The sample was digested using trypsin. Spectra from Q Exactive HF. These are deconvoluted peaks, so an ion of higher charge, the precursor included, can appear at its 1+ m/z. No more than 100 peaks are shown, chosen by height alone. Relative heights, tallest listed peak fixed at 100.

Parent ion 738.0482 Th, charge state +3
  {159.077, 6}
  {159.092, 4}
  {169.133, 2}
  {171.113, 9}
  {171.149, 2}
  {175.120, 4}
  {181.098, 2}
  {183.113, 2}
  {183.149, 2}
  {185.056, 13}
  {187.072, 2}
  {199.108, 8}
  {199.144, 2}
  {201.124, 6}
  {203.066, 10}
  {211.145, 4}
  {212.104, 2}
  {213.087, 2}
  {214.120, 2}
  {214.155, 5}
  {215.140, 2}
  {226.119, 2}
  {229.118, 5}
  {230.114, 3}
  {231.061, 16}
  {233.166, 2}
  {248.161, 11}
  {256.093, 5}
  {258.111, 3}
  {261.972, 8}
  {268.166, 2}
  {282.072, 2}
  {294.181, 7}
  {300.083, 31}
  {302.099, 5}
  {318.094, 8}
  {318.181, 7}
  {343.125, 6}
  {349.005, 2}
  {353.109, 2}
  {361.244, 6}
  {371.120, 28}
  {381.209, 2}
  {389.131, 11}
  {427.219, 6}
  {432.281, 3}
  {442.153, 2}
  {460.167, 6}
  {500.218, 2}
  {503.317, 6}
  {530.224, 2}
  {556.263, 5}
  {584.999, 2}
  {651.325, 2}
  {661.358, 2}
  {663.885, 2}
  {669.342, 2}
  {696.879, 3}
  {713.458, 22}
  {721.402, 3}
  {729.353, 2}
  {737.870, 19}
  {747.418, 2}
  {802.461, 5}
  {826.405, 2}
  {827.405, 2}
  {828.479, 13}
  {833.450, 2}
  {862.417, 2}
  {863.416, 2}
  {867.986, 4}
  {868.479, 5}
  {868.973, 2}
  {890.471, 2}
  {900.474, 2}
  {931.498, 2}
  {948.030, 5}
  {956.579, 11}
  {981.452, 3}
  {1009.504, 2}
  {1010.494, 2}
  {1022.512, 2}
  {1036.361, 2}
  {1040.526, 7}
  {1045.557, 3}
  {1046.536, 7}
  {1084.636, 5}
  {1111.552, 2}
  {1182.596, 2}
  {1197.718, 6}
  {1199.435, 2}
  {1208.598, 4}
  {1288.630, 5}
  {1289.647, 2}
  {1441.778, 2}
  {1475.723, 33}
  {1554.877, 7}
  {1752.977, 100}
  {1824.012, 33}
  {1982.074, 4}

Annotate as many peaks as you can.
248.161 [y(2) +TK] | 361.244 [y(3) +L] | 432.281 [y(4) +A] | 503.317 [y(5) +A] | 713.458 [y(7) +PI] | 828.479 [y(8) +D] | 956.579 [y(9) +K] | 1084.636 [y(10) +Q] | 1197.718 [y(11) +L] | 663.885 [y(12)(2+) +E] | 1441.778 [y(13) +D] | 721.402 [y(13)(2+)] | 1554.877 [y(14) +I] | 1752.977 [y(16) +PT] | 1824.012 [y(17) +A] | 948.030 [y(18)(2+) +A] | 1982.074 [y(19) +S] | 231.061 [b(2) +DD] | 318.094 [b(3) +S] | 389.131 [b(4) +A] | 460.167 [b(5) +A] | 867.986 [y(16)-18(2+)] | 300.083 [b(3)-18] | 371.120 [b(4)-18] | 442.153 [b(5)-18] | 203.066 [a(2)] | 159.077 [internal-SA] | 171.113 [internal-PT-28] | 181.098 [internal-PT-18] | 183.149 [internal-PI-28] | 199.108 [internal-PT] | 201.124 [internal-ID-28] | 211.145 [internal-PI] | 212.104 [internal-SAA-18] | 213.087 [internal-DP] | 215.140 [internal-TI] | 229.118 [internal-ID] | 230.114 [internal-SAA] | 427.219 [internal-PTID] | 556.263 [internal-PTIDE] | 669.342 [internal-PTIDEL]

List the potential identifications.
DDSAAPTIDELQKDPIAALTK
Confidence in the match: confident

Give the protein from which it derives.
Arf-GAP domain-containing protein (BJF96_g2510, A0AA44WMN7), residues 218 to 238; the same sequence is also encoded elsewhere (other genes: 1).

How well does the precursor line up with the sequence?
Calculated m/z 738.0496 implies an error of -1.9 ppm.

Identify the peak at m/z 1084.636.
The ion at m/z 1084.636 is y(10), corresponding to the last 10 residues (QKDPIAALTK), charge 1+.

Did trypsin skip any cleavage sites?
1; cleavage was missed after K13.